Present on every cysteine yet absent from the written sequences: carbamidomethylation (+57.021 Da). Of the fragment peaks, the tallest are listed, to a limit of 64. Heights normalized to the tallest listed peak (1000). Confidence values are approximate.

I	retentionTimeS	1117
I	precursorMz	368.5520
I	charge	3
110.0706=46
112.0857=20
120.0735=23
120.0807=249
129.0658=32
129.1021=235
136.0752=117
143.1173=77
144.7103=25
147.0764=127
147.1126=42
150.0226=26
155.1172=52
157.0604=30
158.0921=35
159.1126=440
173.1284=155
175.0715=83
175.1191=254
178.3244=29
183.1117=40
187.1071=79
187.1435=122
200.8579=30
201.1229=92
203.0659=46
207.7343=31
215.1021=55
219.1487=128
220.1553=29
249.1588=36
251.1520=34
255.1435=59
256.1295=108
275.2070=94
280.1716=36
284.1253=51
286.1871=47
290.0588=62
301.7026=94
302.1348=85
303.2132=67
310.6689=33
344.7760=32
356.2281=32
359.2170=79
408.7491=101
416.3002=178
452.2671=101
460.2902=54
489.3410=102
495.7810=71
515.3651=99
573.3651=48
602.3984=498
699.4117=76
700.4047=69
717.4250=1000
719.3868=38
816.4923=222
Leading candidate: LSSVDSVLKR - 99%
Calculated mass: 1102.6346 Da
Precursor mass error: -0.4 ppm
Explained intensity: 68%
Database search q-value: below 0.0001
Taxon: Homo sapiens
Identified fragments: 717.4250 y6; 602.3984 y5; 159.1126 internal SV-CO; 175.1191 y1; 816.4923 y7; 416.3002 y3; 173.1284 a2; 147.0764 internal SS-CO; 408.7491 y7^2; 452.2671 y8^2; 515.3651 y4; 301.7026 y5^2; 201.1229 b2; 302.1348 internal SVD; 175.0715 internal SS; 187.1071 internal SV; 359.2170 y6^2; 699.4117 y6-H2O; 495.7810 y9^2; 700.4047 y6-NH3; 303.2132 y2; 215.1021 internal VD; 284.1253 internal SVD-H2O; 286.1871 y2-NH3; 203.0659 internal DS; 183.1117 b2-H2O; 158.0921 y1-NH3; 157.0604 internal SS-H2O; 112.0857 immonium R-NH3

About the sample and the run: The origin of the sample is Homo sapiens. The sample: strain: HEK293T; material: cell lysate immunoprecipitate; genotype: Flag-DCLK1 overexpression; extract: co-immunoprecipitation. Enzymatic digestion was performed using trypsin. Fragmentation by HCD; spectra measured on Q Exactive Plus.